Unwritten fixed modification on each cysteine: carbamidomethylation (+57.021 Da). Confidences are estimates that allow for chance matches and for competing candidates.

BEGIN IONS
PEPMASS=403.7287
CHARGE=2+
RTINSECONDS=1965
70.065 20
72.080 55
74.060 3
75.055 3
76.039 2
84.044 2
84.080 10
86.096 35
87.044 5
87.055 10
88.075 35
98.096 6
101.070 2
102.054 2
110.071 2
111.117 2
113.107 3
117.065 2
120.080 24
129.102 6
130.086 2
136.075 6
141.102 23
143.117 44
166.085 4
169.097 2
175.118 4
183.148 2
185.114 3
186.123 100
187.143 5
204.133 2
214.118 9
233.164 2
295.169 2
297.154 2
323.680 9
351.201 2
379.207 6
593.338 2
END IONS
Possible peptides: no peptide assigned

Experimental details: The sample: genotype: wild type. Digestion of the proteins employed trypsin. Fragmentation was carried out by HCD.